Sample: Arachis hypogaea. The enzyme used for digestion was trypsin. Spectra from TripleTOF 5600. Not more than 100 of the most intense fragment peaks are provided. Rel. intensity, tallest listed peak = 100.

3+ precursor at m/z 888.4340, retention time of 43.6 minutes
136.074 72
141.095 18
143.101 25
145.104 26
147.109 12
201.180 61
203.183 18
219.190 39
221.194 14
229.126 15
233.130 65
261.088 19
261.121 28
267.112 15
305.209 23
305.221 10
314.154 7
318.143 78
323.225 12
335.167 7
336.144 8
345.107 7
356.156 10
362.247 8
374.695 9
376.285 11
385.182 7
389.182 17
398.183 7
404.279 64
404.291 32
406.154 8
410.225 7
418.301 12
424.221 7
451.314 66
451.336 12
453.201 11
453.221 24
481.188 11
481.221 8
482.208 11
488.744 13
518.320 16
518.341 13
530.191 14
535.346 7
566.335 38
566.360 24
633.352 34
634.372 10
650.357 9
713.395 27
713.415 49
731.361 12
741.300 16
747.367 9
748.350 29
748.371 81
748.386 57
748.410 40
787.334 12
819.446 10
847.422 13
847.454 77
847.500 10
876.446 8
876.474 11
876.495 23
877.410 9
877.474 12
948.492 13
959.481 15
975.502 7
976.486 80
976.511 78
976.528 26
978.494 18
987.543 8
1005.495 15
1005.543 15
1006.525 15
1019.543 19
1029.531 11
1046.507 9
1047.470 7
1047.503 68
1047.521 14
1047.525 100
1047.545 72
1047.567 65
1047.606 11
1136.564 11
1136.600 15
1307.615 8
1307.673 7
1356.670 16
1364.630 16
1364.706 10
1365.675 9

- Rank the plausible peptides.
  [iTRAQ8plex]-VNDDVEAPYGYMEYFDK[iTRAQ8plex] [0.99]

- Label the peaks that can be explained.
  {"Imm-Y": 136.07, "tag ion": 305.21, "internal PYG": 318.14, "a1": 376.29, "internal APYG": 389.18, "b1": 404.28, "y1": 451.31, "b2": 518.32, "y2": 566.34, "b3": 633.35, "y3": 713.42, "b4-NH3": 731.36, "b4": 748.37, "a5": 819.45, "b5": 847.45, "y4": 876.47, "y4 13C": 877.47, "a6": 948.49, "b6-NH3": 959.48, "b6": 976.49, "b7-H2O": 1029.53, "b7": 1047.53, "y6": 1136.56, "y8": 1356.67}